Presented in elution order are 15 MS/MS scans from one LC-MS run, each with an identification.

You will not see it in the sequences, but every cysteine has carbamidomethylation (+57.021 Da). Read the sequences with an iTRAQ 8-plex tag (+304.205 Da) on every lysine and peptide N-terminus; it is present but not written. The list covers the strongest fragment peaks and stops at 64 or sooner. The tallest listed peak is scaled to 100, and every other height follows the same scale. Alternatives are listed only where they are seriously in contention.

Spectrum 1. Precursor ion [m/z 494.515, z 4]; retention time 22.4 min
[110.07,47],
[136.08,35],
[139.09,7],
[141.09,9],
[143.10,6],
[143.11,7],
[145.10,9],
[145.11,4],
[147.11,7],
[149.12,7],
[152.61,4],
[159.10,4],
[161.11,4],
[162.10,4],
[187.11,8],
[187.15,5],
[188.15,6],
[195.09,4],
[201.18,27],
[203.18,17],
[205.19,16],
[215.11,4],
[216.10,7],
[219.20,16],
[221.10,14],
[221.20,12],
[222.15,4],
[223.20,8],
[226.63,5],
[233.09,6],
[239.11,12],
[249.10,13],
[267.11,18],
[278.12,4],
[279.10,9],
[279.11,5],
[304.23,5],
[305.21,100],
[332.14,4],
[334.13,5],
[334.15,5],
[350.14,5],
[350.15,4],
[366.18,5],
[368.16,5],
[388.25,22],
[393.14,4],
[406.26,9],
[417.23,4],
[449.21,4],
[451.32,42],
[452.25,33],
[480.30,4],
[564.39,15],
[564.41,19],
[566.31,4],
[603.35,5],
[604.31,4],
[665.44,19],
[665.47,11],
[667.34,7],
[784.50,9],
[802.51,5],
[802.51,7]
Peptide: M(ox)TNYDVEHTIK (almost certain, 99%)
Protein match: Annexin (ANXA6, A0ABI7Y8N5)
Identified fragments: 451.32 -> y1, 564.41 -> y2, 665.44 -> y3, 802.51 -> y4, 452.25 -> b1, 667.34 -> b3, 784.50 -> y4-H2O, 350.14 -> int. EHT-H2O, 368.16 -> int. EHT, 110.07 -> imm. H, 136.08 -> imm. Y, 305.21 -> tag ion

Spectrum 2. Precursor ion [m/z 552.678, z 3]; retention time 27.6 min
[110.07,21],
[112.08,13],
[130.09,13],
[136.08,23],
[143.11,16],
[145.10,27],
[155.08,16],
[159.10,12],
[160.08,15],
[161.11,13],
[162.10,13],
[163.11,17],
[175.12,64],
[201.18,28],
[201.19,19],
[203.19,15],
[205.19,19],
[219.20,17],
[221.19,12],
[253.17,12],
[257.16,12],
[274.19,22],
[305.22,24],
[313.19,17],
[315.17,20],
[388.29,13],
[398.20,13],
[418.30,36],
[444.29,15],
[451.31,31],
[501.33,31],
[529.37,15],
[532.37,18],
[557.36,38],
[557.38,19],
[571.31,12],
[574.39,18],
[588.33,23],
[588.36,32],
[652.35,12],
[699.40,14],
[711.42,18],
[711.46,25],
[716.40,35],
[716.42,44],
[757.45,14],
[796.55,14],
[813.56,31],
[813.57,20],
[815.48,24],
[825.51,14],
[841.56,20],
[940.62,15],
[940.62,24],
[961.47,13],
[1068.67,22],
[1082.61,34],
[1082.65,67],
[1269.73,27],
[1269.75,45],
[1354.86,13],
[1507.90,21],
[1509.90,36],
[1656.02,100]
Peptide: LRPGIVQSGGIVR (almost certain, 99%)
Protein match: Heparan sulfate proteoglycan 2 (HSPG2, A0ABI8AJX6)
Identified fragments: 175.12 -> y1, 274.19 -> y2, 444.29 -> y4, 588.36 -> y6, 716.40 -> y7, 815.48 -> y8, 1082.65 -> y11, 418.30 -> b1, 574.39 -> b2, 841.56 -> b5, 940.62 -> b6, 1068.67 -> b7, 1269.75 -> b10, 257.16 -> y2-NH3, 557.36 -> b2-NH3, 711.46 -> b4-NH3, 813.56 -> a5, 1656.02 -> prec

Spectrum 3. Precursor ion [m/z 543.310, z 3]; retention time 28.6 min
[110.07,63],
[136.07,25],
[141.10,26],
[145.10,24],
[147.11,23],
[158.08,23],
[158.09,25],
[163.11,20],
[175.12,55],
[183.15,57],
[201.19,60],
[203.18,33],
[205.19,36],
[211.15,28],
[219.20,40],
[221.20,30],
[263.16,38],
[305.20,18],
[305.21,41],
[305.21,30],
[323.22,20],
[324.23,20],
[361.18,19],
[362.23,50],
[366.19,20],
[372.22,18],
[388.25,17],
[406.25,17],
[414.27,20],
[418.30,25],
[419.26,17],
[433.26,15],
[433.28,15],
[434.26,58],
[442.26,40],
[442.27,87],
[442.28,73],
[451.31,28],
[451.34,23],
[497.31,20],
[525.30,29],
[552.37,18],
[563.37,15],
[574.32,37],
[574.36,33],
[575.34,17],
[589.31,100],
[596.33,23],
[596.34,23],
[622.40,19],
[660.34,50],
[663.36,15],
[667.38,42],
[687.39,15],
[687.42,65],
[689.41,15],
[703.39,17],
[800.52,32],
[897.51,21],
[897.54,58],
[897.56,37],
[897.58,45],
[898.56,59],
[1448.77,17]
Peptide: HM(ox)AAPLIGQLTR (almost certain, 98%)
Protein match: Laminin subunit alpha 2 (LAMA2, A0ABI7XR20)
Identified fragments: 175.12 -> y1, 687.42 -> y6, 897.56 -> y8, 442.27 -> b1, 589.31 -> b2, 660.34 -> b3, 366.19 -> b4^2, 158.09 -> y1-NH3, 372.22 -> y3-NH3, 667.38 -> b4-CH4SO, 324.23 -> int. PLI, 622.40 -> int. PLIGQL, 110.07 -> imm. H, 305.21 -> tag ion

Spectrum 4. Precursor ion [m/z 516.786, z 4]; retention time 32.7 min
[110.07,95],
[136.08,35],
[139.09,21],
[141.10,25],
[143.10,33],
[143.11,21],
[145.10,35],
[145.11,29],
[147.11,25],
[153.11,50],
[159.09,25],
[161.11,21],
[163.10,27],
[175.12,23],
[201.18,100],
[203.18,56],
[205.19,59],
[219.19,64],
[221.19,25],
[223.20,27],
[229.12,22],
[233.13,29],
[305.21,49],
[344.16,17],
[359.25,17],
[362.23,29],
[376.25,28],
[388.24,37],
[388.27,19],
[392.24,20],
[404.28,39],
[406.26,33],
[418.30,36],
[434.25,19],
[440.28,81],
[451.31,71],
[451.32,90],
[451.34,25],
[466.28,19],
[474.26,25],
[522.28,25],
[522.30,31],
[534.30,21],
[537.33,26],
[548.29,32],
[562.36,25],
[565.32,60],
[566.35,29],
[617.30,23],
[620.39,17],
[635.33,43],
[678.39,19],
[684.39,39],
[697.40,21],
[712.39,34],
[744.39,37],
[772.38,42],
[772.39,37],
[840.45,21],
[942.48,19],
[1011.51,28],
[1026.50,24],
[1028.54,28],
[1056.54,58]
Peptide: ENSHLGNVLVDMK (almost certain, 99%)
Protein match: Multivesicular body subunit 12B (MVB12B, A0ABI8A1U3)
Identified fragments: 451.32 -> y1, 434.25 -> b1, 548.29 -> b2, 635.33 -> b3, 772.39 -> b4, 942.48 -> b6, 1056.54 -> b7, 684.39 -> b10^2, 565.32 -> y2-NH3, 406.26 -> a1, 744.39 -> a4, 1028.54 -> a7, 110.07 -> imm. H

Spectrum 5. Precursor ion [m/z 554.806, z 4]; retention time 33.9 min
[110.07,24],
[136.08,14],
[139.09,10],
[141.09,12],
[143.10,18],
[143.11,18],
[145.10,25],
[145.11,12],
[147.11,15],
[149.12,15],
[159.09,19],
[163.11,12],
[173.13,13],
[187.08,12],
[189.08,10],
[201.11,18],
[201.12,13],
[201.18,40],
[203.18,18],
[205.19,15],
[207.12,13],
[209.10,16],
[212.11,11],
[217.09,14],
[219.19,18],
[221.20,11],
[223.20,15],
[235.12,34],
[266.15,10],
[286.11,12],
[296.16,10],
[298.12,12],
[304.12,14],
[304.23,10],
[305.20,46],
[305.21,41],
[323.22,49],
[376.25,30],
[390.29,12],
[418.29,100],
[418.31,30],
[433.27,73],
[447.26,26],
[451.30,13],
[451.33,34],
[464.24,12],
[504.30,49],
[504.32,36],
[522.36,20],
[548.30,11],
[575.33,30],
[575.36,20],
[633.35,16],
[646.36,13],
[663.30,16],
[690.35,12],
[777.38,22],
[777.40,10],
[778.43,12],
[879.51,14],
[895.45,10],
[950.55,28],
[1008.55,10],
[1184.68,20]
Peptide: IPMSLGEPHAELDAK (highly likely, 90%)
Protein match: PIH1 domain-containing protein 1 (PIH1D1, A0ABI7ZBH7)
Identified fragments: 451.33 -> y1, 522.36 -> y2, 879.51 -> y5, 950.55 -> y6, 1184.68 -> y8, 418.29 -> b1, 777.40 -> y12-NH3^2, 110.07 -> imm. H, 305.21 -> tag ion

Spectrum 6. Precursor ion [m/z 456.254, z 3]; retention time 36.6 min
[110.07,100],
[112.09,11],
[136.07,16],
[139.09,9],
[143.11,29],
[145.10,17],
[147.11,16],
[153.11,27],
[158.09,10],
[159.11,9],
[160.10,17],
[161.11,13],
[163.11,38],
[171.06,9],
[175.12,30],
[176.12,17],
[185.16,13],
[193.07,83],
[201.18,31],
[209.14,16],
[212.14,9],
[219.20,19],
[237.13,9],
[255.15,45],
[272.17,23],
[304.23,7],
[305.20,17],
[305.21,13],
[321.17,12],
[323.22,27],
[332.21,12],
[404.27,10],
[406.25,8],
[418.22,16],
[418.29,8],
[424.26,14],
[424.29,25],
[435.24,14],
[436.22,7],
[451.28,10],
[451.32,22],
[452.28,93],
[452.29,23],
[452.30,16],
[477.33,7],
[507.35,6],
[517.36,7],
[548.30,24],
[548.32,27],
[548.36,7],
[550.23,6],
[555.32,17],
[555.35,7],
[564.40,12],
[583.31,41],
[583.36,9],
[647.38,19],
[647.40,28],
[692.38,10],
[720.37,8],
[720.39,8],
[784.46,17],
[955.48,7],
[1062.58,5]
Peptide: FMHVLYPR (almost certain, 99%)
Protein match: Protein YIPF (YIPF6, A0ABI7X674)
Identified fragments: 175.12 -> y1, 272.17 -> y2, 435.24 -> y3, 548.32 -> y4, 647.38 -> y5, 784.46 -> y6, 452.28 -> b1, 583.31 -> b2, 720.39 -> b3, 548.30 -> b6^2, 158.09 -> y1-NH3, 255.15 -> y2-NH3, 424.29 -> a1, 692.38 -> a3, 110.07 -> imm. H, 136.07 -> imm. Y, 305.21 -> tag ion

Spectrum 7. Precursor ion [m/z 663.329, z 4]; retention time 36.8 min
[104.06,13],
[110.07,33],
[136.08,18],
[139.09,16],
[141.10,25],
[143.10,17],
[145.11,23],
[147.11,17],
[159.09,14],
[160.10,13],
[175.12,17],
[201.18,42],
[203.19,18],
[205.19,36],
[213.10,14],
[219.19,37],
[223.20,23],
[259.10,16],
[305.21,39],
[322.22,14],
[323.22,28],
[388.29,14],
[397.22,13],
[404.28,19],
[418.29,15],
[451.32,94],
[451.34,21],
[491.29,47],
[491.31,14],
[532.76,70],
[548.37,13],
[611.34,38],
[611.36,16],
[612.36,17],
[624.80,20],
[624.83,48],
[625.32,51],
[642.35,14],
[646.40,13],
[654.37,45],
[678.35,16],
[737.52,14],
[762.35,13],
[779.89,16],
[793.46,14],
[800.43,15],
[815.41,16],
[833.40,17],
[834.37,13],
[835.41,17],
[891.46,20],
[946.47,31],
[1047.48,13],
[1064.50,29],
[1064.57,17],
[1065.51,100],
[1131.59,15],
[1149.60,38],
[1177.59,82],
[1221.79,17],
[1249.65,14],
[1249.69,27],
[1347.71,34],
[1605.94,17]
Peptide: WYHTGDIAVMDNQGFCK (highly likely, 90%)
Protein match: Medium-chain acyl-CoA ligase ACSF2, mitochondrial (ACSF2, A0ABI8ADC0)
Identified fragments: 451.32 -> y1, 611.34 -> y2, 491.29 -> b1, 654.37 -> b2, 1064.50 -> b6, 532.76 -> b6^2, 1177.59 -> b7, 1347.71 -> b9, 104.06 -> imm. M, 110.07 -> imm. H, 136.08 -> imm. Y, 159.09 -> imm. W, 305.21 -> tag ion

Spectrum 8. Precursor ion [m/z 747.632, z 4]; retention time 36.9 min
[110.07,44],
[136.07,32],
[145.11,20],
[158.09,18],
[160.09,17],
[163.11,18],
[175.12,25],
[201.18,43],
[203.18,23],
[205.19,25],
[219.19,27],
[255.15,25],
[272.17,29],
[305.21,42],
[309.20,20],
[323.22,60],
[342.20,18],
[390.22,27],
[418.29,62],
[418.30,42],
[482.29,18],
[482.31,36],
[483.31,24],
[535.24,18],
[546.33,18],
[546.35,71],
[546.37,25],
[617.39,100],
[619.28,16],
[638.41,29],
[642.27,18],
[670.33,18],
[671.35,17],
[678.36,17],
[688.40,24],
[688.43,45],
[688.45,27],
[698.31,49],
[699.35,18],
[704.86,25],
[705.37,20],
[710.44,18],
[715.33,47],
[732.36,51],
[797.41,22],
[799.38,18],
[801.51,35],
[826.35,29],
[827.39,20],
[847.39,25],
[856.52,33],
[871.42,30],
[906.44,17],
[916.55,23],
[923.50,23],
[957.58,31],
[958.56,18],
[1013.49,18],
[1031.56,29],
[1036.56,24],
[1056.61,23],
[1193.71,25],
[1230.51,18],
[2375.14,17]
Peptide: CSYQPTMEGVHTVHVTFAGVPIPR (highly likely, 90%)
Protein match: Calponin-homology (CH) domain-containing protein (FLNA, A0ABI7VSR4)
Identified fragments: 175.12 -> y1, 272.17 -> y2, 482.31 -> y4, 856.52 -> y8, 1056.61 -> y10, 715.33 -> b3, 255.15 -> y2-NH3, 688.40 -> y13-H2O^2, 110.07 -> imm. H, 136.07 -> imm. Y

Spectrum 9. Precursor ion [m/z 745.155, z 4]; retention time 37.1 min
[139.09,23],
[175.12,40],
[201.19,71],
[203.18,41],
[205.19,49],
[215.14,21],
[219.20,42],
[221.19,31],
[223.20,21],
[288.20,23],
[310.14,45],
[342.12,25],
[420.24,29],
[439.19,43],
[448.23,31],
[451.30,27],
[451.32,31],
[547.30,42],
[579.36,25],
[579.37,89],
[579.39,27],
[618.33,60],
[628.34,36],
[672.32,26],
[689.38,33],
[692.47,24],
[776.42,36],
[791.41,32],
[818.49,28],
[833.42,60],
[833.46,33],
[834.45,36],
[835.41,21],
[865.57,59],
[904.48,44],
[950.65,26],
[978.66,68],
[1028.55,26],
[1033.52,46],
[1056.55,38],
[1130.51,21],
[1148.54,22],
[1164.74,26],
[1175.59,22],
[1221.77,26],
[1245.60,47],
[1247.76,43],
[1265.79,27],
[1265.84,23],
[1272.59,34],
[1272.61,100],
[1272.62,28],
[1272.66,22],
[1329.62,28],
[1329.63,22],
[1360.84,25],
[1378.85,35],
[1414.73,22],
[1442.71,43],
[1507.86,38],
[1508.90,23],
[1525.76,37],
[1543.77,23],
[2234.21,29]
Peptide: KQIWTLEQPPDEAGSAAVCLR (almost certain, 99%)
Protein match: Fascin (FSCN1, A0ABI7WIB7)
Identified fragments: 175.12 -> y1, 288.20 -> y2, 448.23 -> y3, 547.30 -> y4, 618.33 -> y5, 689.38 -> y6, 776.42 -> y7, 833.42 -> y8, 904.48 -> y9, 1033.52 -> y10, 1148.54 -> y11, 1245.60 -> y12, 865.57 -> b2, 978.66 -> b3, 1164.74 -> b4, 1265.79 -> b5, 1378.85 -> b6, 818.49 -> b8^2, 1130.51 -> y11-H2O, 1247.76 -> b5-H2O, 1360.84 -> b6-H2O, 950.65 -> a3, 310.14 -> int. PPD, 439.19 -> int. PPDE

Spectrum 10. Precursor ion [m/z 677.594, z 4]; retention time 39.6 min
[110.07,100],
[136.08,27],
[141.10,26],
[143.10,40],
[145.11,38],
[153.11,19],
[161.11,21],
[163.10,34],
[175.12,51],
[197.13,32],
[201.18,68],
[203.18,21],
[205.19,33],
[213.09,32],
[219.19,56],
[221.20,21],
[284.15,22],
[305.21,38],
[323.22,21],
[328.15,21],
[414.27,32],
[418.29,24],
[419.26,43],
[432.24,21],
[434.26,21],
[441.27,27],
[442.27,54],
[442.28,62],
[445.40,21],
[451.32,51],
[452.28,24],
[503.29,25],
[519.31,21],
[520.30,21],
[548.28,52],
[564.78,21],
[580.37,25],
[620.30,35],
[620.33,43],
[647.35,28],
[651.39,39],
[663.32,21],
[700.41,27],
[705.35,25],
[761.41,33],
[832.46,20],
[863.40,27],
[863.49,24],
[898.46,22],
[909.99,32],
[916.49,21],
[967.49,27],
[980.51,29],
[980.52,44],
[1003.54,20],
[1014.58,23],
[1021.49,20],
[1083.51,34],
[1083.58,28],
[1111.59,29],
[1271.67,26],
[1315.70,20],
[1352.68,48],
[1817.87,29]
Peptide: REDFQMQLMSQFPNAEK (highly likely, 90%)
Protein match: Dedicator of cytokinesis 2 (DOCK2, A0ABI7Z8K3)
Identified fragments: 451.32 -> y1, 580.37 -> y2, 651.39 -> y3, 980.51 -> b5, 620.30 -> b7^2, 1352.68 -> b8

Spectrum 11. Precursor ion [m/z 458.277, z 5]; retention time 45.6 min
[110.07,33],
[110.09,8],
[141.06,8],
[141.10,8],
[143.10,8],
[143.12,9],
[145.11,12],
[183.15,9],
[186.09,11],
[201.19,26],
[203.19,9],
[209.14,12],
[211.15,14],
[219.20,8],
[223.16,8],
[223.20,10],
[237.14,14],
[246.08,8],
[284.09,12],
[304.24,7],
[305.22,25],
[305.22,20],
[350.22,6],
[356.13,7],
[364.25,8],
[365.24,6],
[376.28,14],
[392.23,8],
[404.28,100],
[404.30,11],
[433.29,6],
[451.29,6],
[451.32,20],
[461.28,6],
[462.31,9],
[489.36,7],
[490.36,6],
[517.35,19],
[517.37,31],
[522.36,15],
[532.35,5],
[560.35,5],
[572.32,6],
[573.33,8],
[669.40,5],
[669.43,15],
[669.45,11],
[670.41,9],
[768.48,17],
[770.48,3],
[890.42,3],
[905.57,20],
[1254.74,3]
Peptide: VLLGQDEPLIHVFAK (almost certain, 99%)
Protein match: Proteasome assembly chaperone 3 (PSMG3, A0ABI7W6Y5)
Identified fragments: 451.32 -> y1, 522.36 -> y2, 669.43 -> y3, 768.48 -> y4, 905.57 -> y5, 404.28 -> b1, 517.37 -> b2, 670.41 -> y9-H2O^2, 669.45 -> b4-H2O, 376.28 -> a1, 489.36 -> a2, 183.15 -> int. PL-CO, 186.09 -> int. GQ, 209.14 -> int. HV-CO, 211.15 -> int. PL, 237.14 -> int. HV, 350.22 -> int. IHV, 110.07 -> imm. H, 305.22 -> tag ion

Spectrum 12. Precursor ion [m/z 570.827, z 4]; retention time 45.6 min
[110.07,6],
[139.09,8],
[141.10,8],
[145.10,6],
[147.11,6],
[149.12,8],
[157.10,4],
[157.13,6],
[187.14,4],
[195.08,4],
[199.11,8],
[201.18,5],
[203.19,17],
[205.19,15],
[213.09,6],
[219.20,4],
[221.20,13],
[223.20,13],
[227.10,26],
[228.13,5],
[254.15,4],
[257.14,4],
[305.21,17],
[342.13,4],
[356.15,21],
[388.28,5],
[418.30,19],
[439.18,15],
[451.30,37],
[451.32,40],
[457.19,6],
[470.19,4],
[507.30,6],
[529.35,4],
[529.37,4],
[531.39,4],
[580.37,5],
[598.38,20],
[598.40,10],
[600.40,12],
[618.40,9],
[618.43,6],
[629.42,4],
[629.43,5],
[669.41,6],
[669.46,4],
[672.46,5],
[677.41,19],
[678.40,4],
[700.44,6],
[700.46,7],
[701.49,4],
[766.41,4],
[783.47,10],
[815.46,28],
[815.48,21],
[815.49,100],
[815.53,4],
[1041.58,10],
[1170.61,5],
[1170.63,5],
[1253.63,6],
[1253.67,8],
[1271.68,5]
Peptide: LLSLGAQANFFHPEK (highly likely, 90%)
Identified fragments: 451.32 -> y1, 580.37 -> y2, 677.41 -> y3, 418.30 -> b1, 531.39 -> b2, 618.40 -> b3, 766.41 -> y11-H2O^2, 600.40 -> b3-H2O, 110.07 -> imm. H, 305.21 -> tag ion

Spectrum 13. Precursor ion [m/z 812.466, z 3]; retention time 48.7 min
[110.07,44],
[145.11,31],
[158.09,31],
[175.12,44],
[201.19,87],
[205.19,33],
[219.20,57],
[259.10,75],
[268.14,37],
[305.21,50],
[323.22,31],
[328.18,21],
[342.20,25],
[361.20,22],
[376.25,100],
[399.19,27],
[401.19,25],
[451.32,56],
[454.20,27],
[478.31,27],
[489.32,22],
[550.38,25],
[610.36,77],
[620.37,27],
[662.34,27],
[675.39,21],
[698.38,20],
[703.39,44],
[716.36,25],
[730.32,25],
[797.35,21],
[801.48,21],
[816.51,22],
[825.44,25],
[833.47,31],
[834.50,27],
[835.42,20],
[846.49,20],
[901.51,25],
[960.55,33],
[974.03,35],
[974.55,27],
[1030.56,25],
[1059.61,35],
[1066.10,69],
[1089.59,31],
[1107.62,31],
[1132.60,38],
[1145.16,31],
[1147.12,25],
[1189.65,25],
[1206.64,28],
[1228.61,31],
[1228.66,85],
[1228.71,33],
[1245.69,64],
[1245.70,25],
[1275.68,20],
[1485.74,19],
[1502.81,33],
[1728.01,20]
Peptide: AIMTLVSGIPMGPPRPPLQR (highly likely, 90%)
Protein match: N-acetylneuraminate lyase (NPL, A0ABI7WEC0)
Identified fragments: 175.12 -> y1, 610.36 -> y5, 960.55 -> y8, 1245.69 -> y11, 1502.81 -> y14, 974.03 -> y18^2, 1030.56 -> y19^2, 376.25 -> b1, 620.37 -> b3, 834.50 -> b5, 846.49 -> y7-NH3, 1228.66 -> y11-NH3, 1059.61 -> b8-H2O, 305.21 -> tag ion

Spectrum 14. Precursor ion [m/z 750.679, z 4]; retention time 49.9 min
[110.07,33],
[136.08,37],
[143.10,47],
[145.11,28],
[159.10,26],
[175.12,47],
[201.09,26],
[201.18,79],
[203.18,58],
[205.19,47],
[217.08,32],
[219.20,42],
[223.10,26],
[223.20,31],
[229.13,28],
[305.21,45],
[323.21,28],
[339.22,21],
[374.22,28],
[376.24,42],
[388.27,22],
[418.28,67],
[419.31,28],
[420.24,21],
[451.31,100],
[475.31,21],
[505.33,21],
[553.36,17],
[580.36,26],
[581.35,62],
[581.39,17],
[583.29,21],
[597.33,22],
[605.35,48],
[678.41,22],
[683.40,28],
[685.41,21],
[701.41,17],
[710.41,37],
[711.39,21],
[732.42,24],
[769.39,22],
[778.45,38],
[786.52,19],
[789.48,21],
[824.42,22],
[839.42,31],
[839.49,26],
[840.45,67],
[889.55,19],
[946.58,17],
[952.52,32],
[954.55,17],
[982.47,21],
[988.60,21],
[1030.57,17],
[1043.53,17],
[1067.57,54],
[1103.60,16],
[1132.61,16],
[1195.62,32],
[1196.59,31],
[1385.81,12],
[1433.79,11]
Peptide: LYEEIDQVLGKDPITPEK (almost certain, 99%)
Protein match: Cytochrome P450 family 20 subfamily A member 1 (CYP20A1, A0ABI7ZVH4)
Identified fragments: 451.31 -> y1, 580.36 -> y2, 339.22 -> y3^2, 778.45 -> y4, 988.60 -> y6, 683.40 -> y13^3, 581.35 -> b2, 710.41 -> b3, 952.52 -> b5, 1067.57 -> b6, 1195.62 -> b7, 553.36 -> a2, 605.35 -> int. GKD, 136.08 -> imm. Y

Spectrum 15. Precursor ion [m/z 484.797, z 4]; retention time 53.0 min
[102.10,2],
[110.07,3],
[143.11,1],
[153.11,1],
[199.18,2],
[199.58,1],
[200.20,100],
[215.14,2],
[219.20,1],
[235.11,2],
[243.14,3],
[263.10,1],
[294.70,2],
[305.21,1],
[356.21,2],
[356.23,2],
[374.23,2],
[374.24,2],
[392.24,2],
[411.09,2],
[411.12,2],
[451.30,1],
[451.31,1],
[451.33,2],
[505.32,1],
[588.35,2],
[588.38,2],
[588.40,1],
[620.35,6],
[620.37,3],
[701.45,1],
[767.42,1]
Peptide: SLDFLIELLHK (highly likely, 90%)
Protein match: Dynactin subunit 1 (DCTN1, A0ABI7YC85)
Identified fragments: 451.31 -> y1, 588.38 -> y2, 294.70 -> y2^2, 701.45 -> y3, 392.24 -> b1, 505.32 -> b2, 620.35 -> b3, 767.42 -> b4, 110.07 -> imm. H

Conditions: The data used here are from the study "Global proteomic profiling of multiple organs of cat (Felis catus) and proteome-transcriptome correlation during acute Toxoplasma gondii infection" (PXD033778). The analysed material came from Felis catus. The sample: time: 7 days post-infection. Peptides were generated by digestion with trypsin. Instrument | TripleTOF 5600.